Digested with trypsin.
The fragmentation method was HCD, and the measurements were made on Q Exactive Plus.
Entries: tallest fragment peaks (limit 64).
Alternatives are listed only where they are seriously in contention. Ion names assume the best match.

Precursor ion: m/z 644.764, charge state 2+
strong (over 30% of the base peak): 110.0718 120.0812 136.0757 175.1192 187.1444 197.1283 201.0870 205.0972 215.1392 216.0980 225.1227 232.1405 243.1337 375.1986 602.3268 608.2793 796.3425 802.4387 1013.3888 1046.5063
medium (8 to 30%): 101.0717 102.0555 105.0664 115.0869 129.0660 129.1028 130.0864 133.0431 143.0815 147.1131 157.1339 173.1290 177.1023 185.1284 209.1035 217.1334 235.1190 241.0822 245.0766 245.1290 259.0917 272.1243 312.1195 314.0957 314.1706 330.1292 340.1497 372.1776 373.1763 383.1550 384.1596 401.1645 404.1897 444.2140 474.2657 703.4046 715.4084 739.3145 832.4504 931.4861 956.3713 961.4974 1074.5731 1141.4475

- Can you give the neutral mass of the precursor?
  1287.513 Da. Working: subtract the proton mass 1.00728 from the m/z, then multiply by 2.

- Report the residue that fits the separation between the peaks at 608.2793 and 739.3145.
  Gap of 131.0352 observed, consistent with residue mass 131.0405 for methionine (M).

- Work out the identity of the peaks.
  {"175.1192": "y(1) +R", "232.1405": "y(2) +G", "404.1897": "y(4) +GD", "608.2793": "y(6) +GF", "739.3145": "y(7) +M", "796.3425": "y(8) +G", "956.3713": "y(9) +C(+57.02)", "1013.3888": "y(10) +G", "1141.4475": "y(12) +GA", "205.0972": "b(2) +FG", "177.1023": "a(2)", "120.0812": "imm(F)", "133.0431": "imm(C(cam))"}

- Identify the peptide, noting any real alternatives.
  FGAGC(+57.02)GMGFGDGR
Confidence: 99%
Close rivals: none close
Probable second peptide in the scan: ELDESLQVAER, charge 2, m/z 644.82; its peaks: b(2) 243.1337, y(3) 375.1986, y(4) 474.2657, y(5) 602.3268, y(6) 715.4084, y(7) 802.4387, y(8) 931.4861, y(9) 1046.5063